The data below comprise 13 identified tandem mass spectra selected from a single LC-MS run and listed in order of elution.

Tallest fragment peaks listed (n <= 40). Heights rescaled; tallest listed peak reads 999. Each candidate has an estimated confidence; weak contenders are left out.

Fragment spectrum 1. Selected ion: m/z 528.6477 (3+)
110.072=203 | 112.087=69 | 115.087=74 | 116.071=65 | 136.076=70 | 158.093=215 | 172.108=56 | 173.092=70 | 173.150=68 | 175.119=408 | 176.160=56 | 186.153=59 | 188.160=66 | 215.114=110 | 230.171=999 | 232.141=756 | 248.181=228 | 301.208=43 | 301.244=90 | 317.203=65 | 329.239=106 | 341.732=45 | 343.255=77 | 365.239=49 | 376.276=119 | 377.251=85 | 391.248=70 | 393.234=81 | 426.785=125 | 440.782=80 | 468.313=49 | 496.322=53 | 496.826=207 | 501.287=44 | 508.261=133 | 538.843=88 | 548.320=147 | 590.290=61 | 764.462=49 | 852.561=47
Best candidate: [+229.1629]-VRPGAAVLTAADGR as its M+1 isotope (confidence 90%)
Formula: C65[13C]4H120N21[15N]O20; Measured neutral mass: 1582.921 Da (M+1 peak)
What each peak is:
110.072=203 = ? | 112.087=69 = immonium R-NH3 | 115.087=74 = ? | 116.071=65 = ? | 136.076=70 = ? | 158.093=215 = y1-NH3 | 172.108=56 = ? | 173.092=70 = ? | 173.150=68 = ? | 175.119=408 = y1 | 176.160=56 = ? | 186.153=59 = ? | 188.160=66 = ? | 215.114=110 = y2-NH3 | 230.171=999 = cleaved tag | 232.141=756 = y2 | 248.181=228 = ? | 301.208=43 = ? | 301.244=90 = a1 | 317.203=65 = ? | 329.239=106 = b1 | 341.732=45 = ? | 343.255=77 = ? | 365.239=49 = ? | 376.276=119 = ? | 377.251=85 = ? | 391.248=70 = b6^2+ | 393.234=81 = ? | 426.785=125 = ? | 440.782=80 = b7^2+ | 468.313=49 = b2-NH3 | 496.322=53 = ? | 496.826=207 = ? | 501.287=44 = ? | 508.261=133 = ? | 538.843=88 = b9-H2O^2+ | 548.320=147 = ? | 590.290=61 = y6 | 764.462=49 = b6-NH3 | 852.561=47 = ?

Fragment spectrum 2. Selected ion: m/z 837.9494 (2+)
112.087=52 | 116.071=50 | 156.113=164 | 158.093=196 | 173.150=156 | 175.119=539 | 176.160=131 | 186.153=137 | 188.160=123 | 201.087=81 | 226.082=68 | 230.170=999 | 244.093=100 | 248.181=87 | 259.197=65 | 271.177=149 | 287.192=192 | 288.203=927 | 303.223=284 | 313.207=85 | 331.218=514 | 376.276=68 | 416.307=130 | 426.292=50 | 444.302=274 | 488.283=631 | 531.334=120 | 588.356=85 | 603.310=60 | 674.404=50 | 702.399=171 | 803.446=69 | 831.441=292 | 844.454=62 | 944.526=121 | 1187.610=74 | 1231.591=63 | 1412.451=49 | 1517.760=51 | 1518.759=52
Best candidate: [+229.1629]-TISGNEIQDAELR (confidence 99%)
Formula: C67[13C]4H120N19[15N]O26; Measured neutral mass: 1673.884 Da; Cleavage: one end was not made by the enzyme
What each peak is:
112.087=52 = immonium R-NH3 | 116.071=50 = ? | 156.113=164 = ? | 158.093=196 = y1-NH3 | 173.150=156 = ? | 175.119=539 = y1 | 176.160=131 = ? | 186.153=137 = ? | 188.160=123 = ? | 201.087=81 = internal-AE | 226.082=68 = internal-NE-H2O | 230.170=999 = cleaved tag | 244.093=100 = internal-NE | 248.181=87 = ? | 259.197=65 = ? | 271.177=149 = y2-NH3 | 287.192=192 = ? | 288.203=927 = y2 | 303.223=284 = a1 | 313.207=85 = ? | 331.218=514 = b1 | 376.276=68 = ? | 416.307=130 = a2 | 426.292=50 = b2-H2O | 444.302=274 = b2 | 488.283=631 = y4 | 531.334=120 = b3 | 588.356=85 = b4 | 603.310=60 = y5 | 674.404=50 = a5 | 702.399=171 = b5 | 803.446=69 = a6 | 831.441=292 = b6 | 844.454=62 = y7 | 944.526=121 = b7 | 1187.610=74 = b9 | 1231.591=63 = y11 | 1412.451=49 = ? | 1517.760=51 = ? | 1518.759=52 = ?

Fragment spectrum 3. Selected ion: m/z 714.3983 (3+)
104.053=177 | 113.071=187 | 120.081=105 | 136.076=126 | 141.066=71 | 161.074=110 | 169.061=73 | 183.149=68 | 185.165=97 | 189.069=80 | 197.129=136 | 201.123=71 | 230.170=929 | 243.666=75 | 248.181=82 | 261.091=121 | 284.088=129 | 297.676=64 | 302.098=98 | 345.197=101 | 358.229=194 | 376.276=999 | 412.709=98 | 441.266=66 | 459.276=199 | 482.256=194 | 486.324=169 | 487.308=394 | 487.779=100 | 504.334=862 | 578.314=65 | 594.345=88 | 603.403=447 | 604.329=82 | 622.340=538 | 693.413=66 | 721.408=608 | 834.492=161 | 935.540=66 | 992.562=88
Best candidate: [+229.1629]-QTYVLTGMEGDLVQK[+229.1629] as its M+1 isotope (confidence 99%)
Formula: C89[13C]8H160N20[15N]2O29S; Measured neutral mass: 2140.173 Da (M+1 peak)
What each peak is:
104.053=177 = immonium M | 113.071=187 = ? | 120.081=105 = ? | 136.076=126 = immonium Y | 141.066=71 = ? | 161.074=110 = internal-GM-CO | 169.061=73 = ? | 183.149=68 = ? | 185.165=97 = ? | 189.069=80 = internal-GM | 197.129=136 = ? | 201.123=71 = ? | 230.170=929 = cleaved tag | 243.666=75 = ? | 248.181=82 = ? | 261.091=121 = internal-ME | 284.088=129 = internal-EGD-H2O | 297.676=64 = ? | 302.098=98 = internal-EGD | 345.197=101 = ? | 358.229=194 = b1 | 376.276=999 = y1 | 412.709=98 = ? | 441.266=66 = b2-H2O | 459.276=199 = b2 | 482.256=194 = ? | 486.324=169 = y2-H2O | 487.308=394 = y2-NH3 | 487.779=100 = ? | 504.334=862 = y2 | 578.314=65 = ? | 594.345=88 = a3 | 603.403=447 = y3 | 604.329=82 = b3-H2O | 622.340=538 = b3 | 693.413=66 = a4 | 721.408=608 = b4 | 834.492=161 = b5 | 935.540=66 = b6 | 992.562=88 = b7

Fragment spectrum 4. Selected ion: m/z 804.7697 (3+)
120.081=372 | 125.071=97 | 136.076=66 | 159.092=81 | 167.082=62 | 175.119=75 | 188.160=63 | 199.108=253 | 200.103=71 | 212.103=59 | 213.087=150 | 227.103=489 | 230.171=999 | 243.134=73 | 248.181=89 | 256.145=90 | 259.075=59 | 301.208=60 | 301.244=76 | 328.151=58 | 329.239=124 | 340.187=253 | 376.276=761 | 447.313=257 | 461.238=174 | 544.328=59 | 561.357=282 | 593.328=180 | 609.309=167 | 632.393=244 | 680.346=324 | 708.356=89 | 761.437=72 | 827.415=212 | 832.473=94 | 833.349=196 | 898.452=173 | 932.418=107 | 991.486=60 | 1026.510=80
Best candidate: [+229.1629]-YSEAFAQTPELLAEANAK[+229.1629] as its M+1 isotope (confidence 99%)
Formula: C103[13C]8H173N23[15N]2O34; Measured neutral mass: 2411.287 Da (M+1 peak)
What each peak is:
120.081=372 = immonium F | 125.071=97 = ? | 136.076=66 = immonium Y | 159.092=81 = ? | 167.082=62 = ? | 175.119=75 = ? | 188.160=63 = ? | 199.108=253 = internal-TP | 200.103=71 = internal-AQ | 212.103=59 = ? | 213.087=150 = ? | 227.103=489 = internal-PE | 230.171=999 = cleaved tag | 243.134=73 = internal-EL | 248.181=89 = ? | 256.145=90 = ? | 259.075=59 = ? | 301.208=60 = ? | 301.244=76 = ? | 328.151=58 = internal-TPE | 329.239=124 = ? | 340.187=253 = internal-PEL | 376.276=761 = y1 | 447.313=257 = y2 | 461.238=174 = ? | 544.328=59 = y3-NH3 | 561.357=282 = y3 | 593.328=180 = ? | 609.309=167 = b3 | 632.393=244 = y4 | 680.346=324 = b4 | 708.356=89 = ? | 761.437=72 = y5 | 827.415=212 = b5 | 832.473=94 = y6 | 833.349=196 = ? | 898.452=173 = b6 | 932.418=107 = ? | 991.486=60 = ? | 1026.510=80 = b7

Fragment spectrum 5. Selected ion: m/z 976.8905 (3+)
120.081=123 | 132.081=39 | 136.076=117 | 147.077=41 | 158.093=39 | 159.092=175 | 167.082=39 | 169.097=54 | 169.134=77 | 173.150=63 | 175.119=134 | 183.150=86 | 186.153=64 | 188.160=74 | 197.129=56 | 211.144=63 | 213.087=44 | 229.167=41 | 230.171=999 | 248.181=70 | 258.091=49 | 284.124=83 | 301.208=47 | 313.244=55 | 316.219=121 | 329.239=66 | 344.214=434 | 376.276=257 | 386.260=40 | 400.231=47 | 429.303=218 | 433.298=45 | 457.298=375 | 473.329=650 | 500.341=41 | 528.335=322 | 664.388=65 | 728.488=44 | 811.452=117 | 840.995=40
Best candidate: [+229.1629]-NLAPADWAAALK[+229.1629]PC[+57.0215]FDAALPK[+229.1629] as its M+1 isotope (confidence 90%)
Formula: C127[13C]12H218N29[15N]3O34S; Measured neutral mass: 2927.650 Da (M+1 peak)
What each peak is:
120.081=123 = immonium F | 132.081=39 = ? | 136.076=117 = ? | 147.077=41 = ? | 158.093=39 = ? | 159.092=175 = immonium W | 167.082=39 = ? | 169.097=54 = internal-AP | 169.134=77 = ? | 173.150=63 = ? | 175.119=134 = ? | 183.150=86 = internal-LP-CO | 186.153=64 = ? | 188.160=74 = ? | 197.129=56 = ? | 211.144=63 = internal-LP | 213.087=44 = ? | 229.167=41 = ? | 230.171=999 = cleaved tag | 248.181=70 = ? | 258.091=49 = internal-PC[+57.0215] | 284.124=83 = internal-PAD | 301.208=47 = ? | 313.244=55 = ? | 316.219=121 = a1 | 329.239=66 = ? | 344.214=434 = b1 | 376.276=257 = y1 | 386.260=40 = ? | 400.231=47 = ? | 429.303=218 = a2 | 433.298=45 = ? | 457.298=375 = b2 | 473.329=650 = y2 | 500.341=41 = a3 | 528.335=322 = b3 | 664.388=65 = ? | 728.488=44 = y5 | 811.452=117 = b6 | 840.995=40 = b12^2+

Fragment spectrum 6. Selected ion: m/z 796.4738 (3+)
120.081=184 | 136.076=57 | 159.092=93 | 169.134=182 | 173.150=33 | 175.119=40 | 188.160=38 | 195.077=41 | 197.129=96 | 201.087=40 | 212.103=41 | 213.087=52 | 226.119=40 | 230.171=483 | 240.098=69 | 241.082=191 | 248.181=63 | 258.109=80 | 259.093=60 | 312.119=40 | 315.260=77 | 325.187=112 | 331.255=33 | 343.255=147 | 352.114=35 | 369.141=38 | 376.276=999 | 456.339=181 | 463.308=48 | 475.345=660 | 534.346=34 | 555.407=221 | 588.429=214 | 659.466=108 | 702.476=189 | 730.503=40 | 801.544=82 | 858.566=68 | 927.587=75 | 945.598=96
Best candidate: [+229.1629]-IIVFVGSPVQEEEAALVK[+229.1629] as its M+1 isotope (confidence 99%)
Formula: C105[13C]8H186N22[15N]2O31; Measured neutral mass: 2386.400 Da (M+1 peak)
What each peak is:
120.081=184 = immonium F | 136.076=57 = ? | 159.092=93 = ? | 169.134=182 = internal-PV-CO | 173.150=33 = ? | 175.119=40 = ? | 188.160=38 = ? | 195.077=41 = ? | 197.129=96 = internal-PV | 201.087=40 = internal-EA | 212.103=41 = ? | 213.087=52 = ? | 226.119=40 = ? | 230.171=483 = cleaved tag | 240.098=69 = internal-QE-H2O | 241.082=191 = internal-EE-H2O | 248.181=63 = ? | 258.109=80 = internal-QE | 259.093=60 = internal-EE | 312.119=40 = ? | 315.260=77 = a1 | 325.187=112 = internal-PVQ | 331.255=33 = ? | 343.255=147 = b1 | 352.114=35 = ? | 369.141=38 = ? | 376.276=999 = y1 | 456.339=181 = b2 | 463.308=48 = ? | 475.345=660 = y2 | 534.346=34 = ? | 555.407=221 = b3 | 588.429=214 = y3 | 659.466=108 = y4 | 702.476=189 = b4 | 730.503=40 = y5 | 801.544=82 = b5 | 858.566=68 = b6 | 927.587=75 = b7-H2O | 945.598=96 = b7

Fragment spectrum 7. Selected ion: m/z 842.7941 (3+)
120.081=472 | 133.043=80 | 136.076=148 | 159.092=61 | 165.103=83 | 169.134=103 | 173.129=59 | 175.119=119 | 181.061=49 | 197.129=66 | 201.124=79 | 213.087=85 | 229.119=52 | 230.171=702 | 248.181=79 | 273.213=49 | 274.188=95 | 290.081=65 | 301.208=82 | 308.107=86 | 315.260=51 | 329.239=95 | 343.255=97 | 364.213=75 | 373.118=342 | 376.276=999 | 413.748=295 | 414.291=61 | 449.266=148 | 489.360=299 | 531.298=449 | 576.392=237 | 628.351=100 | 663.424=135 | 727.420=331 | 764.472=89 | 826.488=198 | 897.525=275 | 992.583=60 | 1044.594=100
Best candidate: [+229.1629]-VSDPVVAFC[+57.0215]ETVVETSSLK[+229.1629] as its M+1 isotope (confidence 99%)
Formula: C106[13C]8H187N23[15N]2O36S; Measured neutral mass: 2525.360 Da (M+1 peak)
What each peak is:
120.081=472 = immonium F | 133.043=80 = immonium C(cam) | 136.076=148 = ? | 159.092=61 = ? | 165.103=83 = ? | 169.134=103 = internal-PV-CO | 173.129=59 = internal-TV-CO | 175.119=119 = ? | 181.061=49 = ? | 197.129=66 = internal-PV | 201.124=79 = internal-TV | 213.087=85 = internal-DP | 229.119=52 = internal-VE | 230.171=702 = cleaved tag | 248.181=79 = ? | 273.213=49 = ? | 274.188=95 = ? | 290.081=65 = internal-C[+57.0215]E | 301.208=82 = ? | 308.107=86 = internal-FC[+57.0215] | 315.260=51 = ? | 329.239=95 = b1 | 343.255=97 = ? | 364.213=75 = ? | 373.118=342 = ? | 376.276=999 = y1 | 413.748=295 = ? | 414.291=61 = ? | 449.266=148 = ? | 489.360=299 = y2 | 531.298=449 = b3 | 576.392=237 = y3 | 628.351=100 = b4 | 663.424=135 = y4 | 727.420=331 = b5 | 764.472=89 = y5 | 826.488=198 = b6 | 897.525=275 = b7 | 992.583=60 = y7 | 1044.594=100 = b8

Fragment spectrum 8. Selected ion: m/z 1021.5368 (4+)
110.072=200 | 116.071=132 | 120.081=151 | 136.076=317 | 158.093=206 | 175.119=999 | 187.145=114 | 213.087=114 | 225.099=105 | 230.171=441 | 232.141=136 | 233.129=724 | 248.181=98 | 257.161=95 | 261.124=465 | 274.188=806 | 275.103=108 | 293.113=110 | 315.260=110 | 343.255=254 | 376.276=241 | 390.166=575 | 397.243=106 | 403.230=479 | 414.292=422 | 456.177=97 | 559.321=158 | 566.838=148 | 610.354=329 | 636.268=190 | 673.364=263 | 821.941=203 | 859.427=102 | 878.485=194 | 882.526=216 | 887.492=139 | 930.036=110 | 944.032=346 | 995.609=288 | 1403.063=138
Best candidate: [+229.1629]-LAPGATAALHSPDAGTLIPYEYTIALAENAADNGVEVR as its M+2 isotope (confidence 90%)
Formula: C178[13C]4H287N46[15N]O59; Measured neutral mass: 4082.118 Da (M+2 peak)
What each peak is:
110.072=200 = immonium H | 116.071=132 = ? | 120.081=151 = ? | 136.076=317 = immonium Y | 158.093=206 = y1-NH3 | 175.119=999 = y1 | 187.145=114 = ? | 213.087=114 = internal-PD | 225.099=105 = internal-HS | 230.171=441 = cleaved tag | 232.141=136 = ? | 233.129=724 = internal-PY-CO | 248.181=98 = ? | 257.161=95 = y2-NH3 | 261.124=465 = internal-PY | 274.188=806 = y2 | 275.103=108 = internal-YE-H2O | 293.113=110 = internal-YE | 315.260=110 = a1 | 343.255=254 = b1 | 376.276=241 = ? | 390.166=575 = internal-PYE | 397.243=106 = ? | 403.230=479 = y3 | 414.292=422 = b2 | 456.177=97 = internal-YEY | 559.321=158 = y5 | 566.838=148 = b10^2+ | 610.354=329 = b11^2+ | 636.268=190 = ? | 673.364=263 = y6 | 821.941=203 = b16-H2O^2+ | 859.427=102 = y8 | 878.485=194 = b17-H2O^2+ | 882.526=216 = b8 | 887.492=139 = b17^2+ | 930.036=110 = ? | 944.032=346 = b18^2+ | 995.609=288 = b9 | 1403.063=138 = ?

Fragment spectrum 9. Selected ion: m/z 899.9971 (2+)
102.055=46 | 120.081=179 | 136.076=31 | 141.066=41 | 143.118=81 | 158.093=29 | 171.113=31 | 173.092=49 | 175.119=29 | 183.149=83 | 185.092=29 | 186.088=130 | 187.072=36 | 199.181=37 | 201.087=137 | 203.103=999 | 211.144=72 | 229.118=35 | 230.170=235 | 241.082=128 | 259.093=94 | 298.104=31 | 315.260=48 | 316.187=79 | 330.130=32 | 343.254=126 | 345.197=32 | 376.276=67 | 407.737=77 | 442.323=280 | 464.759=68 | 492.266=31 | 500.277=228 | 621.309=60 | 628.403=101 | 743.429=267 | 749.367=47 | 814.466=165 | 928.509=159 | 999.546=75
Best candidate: [+229.1629]-IVWDANAEELILPS (confidence 99%)
Formula: C80[13C]4H132N17[15N]O25; Measured neutral mass: 1797.980 Da; Cleavage: one end was not made by the enzyme
What each peak is:
102.055=46 = immonium E | 120.081=179 = ? | 136.076=31 = ? | 141.066=41 = ? | 143.118=81 = ? | 158.093=29 = internal-AN-CO | 171.113=31 = ? | 173.092=49 = internal-AE-CO | 175.119=29 = ? | 183.149=83 = internal-LP-CO | 185.092=29 = y2-H2O | 186.088=130 = internal-AN | 187.072=36 = internal-DA | 199.181=37 = ? | 201.087=137 = internal-AE | 203.103=999 = y2 | 211.144=72 = internal-LP | 229.118=35 = ? | 230.170=235 = cleaved tag | 241.082=128 = internal-EE-H2O | 259.093=94 = internal-EE | 298.104=31 = ? | 315.260=48 = a1 | 316.187=79 = y3 | 330.130=32 = internal-AEE | 343.254=126 = b1 | 345.197=32 = ? | 376.276=67 = ? | 407.737=77 = ? | 442.323=280 = b2 | 464.759=68 = ? | 492.266=31 = ? | 500.277=228 = ? | 621.309=60 = ? | 628.403=101 = b3 | 743.429=267 = b4 | 749.367=47 = ? | 814.466=165 = b5 | 928.509=159 = b6 | 999.546=75 = b7

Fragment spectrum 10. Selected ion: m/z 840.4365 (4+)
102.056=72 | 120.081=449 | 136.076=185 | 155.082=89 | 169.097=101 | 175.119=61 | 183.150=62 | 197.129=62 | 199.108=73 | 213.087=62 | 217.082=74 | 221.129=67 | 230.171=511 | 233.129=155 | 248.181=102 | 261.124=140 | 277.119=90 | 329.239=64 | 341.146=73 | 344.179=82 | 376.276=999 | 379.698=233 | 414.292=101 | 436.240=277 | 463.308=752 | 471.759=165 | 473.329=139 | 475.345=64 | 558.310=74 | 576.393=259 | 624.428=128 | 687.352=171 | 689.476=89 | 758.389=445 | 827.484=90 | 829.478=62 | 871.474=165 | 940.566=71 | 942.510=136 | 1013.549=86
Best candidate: [+229.1629]-EQAEALAAATDTDGDGAITFGEFSALLSK[+229.1629] as its M+1 isotope (confidence 90%)
Formula: C141[13C]8H235N33[15N]2O52; Measured neutral mass: 3357.717 Da (M+1 peak)
What each peak is:
102.056=72 = immonium E | 120.081=449 = immonium F | 136.076=185 = ? | 155.082=89 = ? | 169.097=101 = ? | 175.119=61 = ? | 183.150=62 = ? | 197.129=62 = ? | 199.108=73 = ? | 213.087=62 = ? | 217.082=74 = internal-TD | 221.129=67 = ? | 230.171=511 = cleaved tag | 233.129=155 = ? | 248.181=102 = ? | 261.124=140 = ? | 277.119=90 = internal-EF | 329.239=64 = ? | 341.146=73 = ? | 344.179=82 = ? | 376.276=999 = y1 | 379.698=233 = ? | 414.292=101 = ? | 436.240=277 = ? | 463.308=752 = y2 | 471.759=165 = ? | 473.329=139 = ? | 475.345=64 = ? | 558.310=74 = b3 | 576.393=259 = y3 | 624.428=128 = ? | 687.352=171 = b4 | 689.476=89 = y4 | 758.389=445 = b5 | 827.484=90 = ? | 829.478=62 = ? | 871.474=165 = b6 | 940.566=71 = ? | 942.510=136 = b7 | 1013.549=86 = b8

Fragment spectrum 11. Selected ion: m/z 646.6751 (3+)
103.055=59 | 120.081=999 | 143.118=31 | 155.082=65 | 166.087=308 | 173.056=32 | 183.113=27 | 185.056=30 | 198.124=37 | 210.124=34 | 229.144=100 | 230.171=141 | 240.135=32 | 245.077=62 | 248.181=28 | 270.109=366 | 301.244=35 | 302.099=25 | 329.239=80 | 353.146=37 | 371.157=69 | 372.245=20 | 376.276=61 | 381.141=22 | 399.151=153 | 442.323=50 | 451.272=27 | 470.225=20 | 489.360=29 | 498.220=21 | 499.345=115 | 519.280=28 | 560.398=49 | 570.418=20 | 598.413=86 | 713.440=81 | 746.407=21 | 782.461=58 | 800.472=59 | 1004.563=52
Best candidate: [+229.1629]-VLGVDSFGLSAPGDEVF (confidence 99%)
Formula: C86[13C]4H137N18[15N]O28; Measured neutral mass: 1937.003 Da; Cleavage: one end was not made by the enzyme
What each peak is:
103.055=59 = ? | 120.081=999 = immonium F | 143.118=31 = ? | 155.082=65 = internal-PG | 166.087=308 = y1 | 173.056=32 = internal-GD | 183.113=27 = ? | 185.056=30 = ? | 198.124=37 = ? | 210.124=34 = ? | 229.144=100 = ? | 230.171=141 = cleaved tag | 240.135=32 = ? | 245.077=62 = internal-DE | 248.181=28 = ? | 270.109=366 = internal-PGD | 301.244=35 = a1 | 302.099=25 = internal-GDE | 329.239=80 = b1 | 353.146=37 = ? | 371.157=69 = ? | 372.245=20 = ? | 376.276=61 = ? | 381.141=22 = ? | 399.151=153 = internal-PGDE | 442.323=50 = b2 | 451.272=27 = ? | 470.225=20 = ? | 489.360=29 = ? | 498.220=21 = internal-PGDEV | 499.345=115 = b3 | 519.280=28 = ? | 560.398=49 = ? | 570.418=20 = a4 | 598.413=86 = b4 | 713.440=81 = b5 | 746.407=21 = ? | 782.461=58 = b6-H2O | 800.472=59 = b6 | 1004.563=52 = b8

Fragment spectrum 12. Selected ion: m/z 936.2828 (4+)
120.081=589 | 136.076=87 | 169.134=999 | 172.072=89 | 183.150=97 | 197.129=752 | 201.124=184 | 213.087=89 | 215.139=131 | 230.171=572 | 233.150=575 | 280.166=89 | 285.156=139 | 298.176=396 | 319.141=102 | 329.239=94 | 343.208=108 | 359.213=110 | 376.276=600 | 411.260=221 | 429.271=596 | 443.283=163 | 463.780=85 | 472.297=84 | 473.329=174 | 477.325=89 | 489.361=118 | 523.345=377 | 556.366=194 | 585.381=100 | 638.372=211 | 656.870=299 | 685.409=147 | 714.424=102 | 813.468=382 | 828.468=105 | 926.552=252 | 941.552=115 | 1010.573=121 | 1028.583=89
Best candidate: [+229.1629]-VNIEQIFGNIPAPDK[+229.1629]APLAAADVEGLDFK[+229.1629] as its M+2 isotope (confidence 90%)
Formula: C163[13C]12H278N37[15N]3O49; Measured neutral mass: 3741.102 Da (M+2 peak)
What each peak is:
120.081=589 = immonium F | 136.076=87 = ? | 169.134=999 = ? | 172.072=89 = ? | 183.150=97 = ? | 197.129=752 = ? | 201.124=184 = ? | 213.087=89 = ? | 215.139=131 = ? | 230.171=572 = cleaved tag | 233.150=575 = ? | 280.166=89 = ? | 285.156=139 = internal-GNI | 298.176=396 = ? | 319.141=102 = internal-FGN | 329.239=94 = b1 | 343.208=108 = ? | 359.213=110 = ? | 376.276=600 = y1 | 411.260=221 = ? | 429.271=596 = ? | 443.283=163 = b2 | 463.780=85 = ? | 472.297=84 = ? | 473.329=174 = ? | 477.325=89 = ? | 489.361=118 = ? | 523.345=377 = y2 | 556.366=194 = b3 | 585.381=100 = ? | 638.372=211 = y3 | 656.870=299 = ? | 685.409=147 = b4 | 714.424=102 = ? | 813.468=382 = b5 | 828.468=105 = ? | 926.552=252 = b6 | 941.552=115 = ? | 1010.573=121 = ? | 1028.583=89 = ?

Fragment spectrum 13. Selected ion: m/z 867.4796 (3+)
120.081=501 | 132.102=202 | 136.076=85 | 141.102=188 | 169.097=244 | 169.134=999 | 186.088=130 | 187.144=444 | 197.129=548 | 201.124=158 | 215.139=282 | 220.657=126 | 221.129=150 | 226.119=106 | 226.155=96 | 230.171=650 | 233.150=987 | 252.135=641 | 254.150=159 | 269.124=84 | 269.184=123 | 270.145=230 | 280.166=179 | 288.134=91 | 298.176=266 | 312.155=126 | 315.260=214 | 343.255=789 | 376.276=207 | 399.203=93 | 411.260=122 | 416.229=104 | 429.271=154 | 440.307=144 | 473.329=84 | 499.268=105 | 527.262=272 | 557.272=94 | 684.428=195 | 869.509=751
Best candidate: [+229.1629]-LPPFGQPATFGTIGAGTITDPVTL (confidence 90%)
Formula: C118[13C]4H191N26[15N]O35; Measured neutral mass: 2599.417 Da; Cleavage: one end was not made by the enzyme
What each peak is:
120.081=501 = immonium F | 132.102=202 = y1 | 136.076=85 = ? | 141.102=188 = ? | 169.097=244 = ? | 169.134=999 = ? | 186.088=130 = internal-GAG | 187.144=444 = ? | 197.129=548 = ? | 201.124=158 = ? | 215.139=282 = y2-H2O | 220.657=126 = ? | 221.129=150 = ? | 226.119=106 = ? | 226.155=96 = ? | 230.171=650 = cleaved tag | 233.150=987 = y2 | 252.135=641 = internal-PAT-H2O | 254.150=159 = ? | 269.124=84 = ? | 269.184=123 = ? | 270.145=230 = internal-PAT | 280.166=179 = internal-PVT-H2O | 288.134=91 = ? | 298.176=266 = internal-PVT | 312.155=126 = internal-DPV | 315.260=214 = a1 | 343.255=789 = b1 | 376.276=207 = ? | 399.203=93 = internal-PPFG | 411.260=122 = y4-H2O | 416.229=104 = ? | 429.271=154 = y4 | 440.307=144 = b2 | 473.329=84 = ? | 499.268=105 = ? | 527.262=272 = internal-PPFGQ | 557.272=94 = ? | 684.428=195 = b4 | 869.509=751 = b6

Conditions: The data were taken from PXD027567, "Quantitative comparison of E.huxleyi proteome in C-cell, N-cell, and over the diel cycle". Sample from Emiliania huxleyi. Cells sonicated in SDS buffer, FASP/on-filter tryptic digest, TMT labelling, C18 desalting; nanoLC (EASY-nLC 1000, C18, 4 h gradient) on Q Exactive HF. Proteolytic enzyme: trypsin. The spectra come from Q Exactive HF, and fragmentation was by HCD.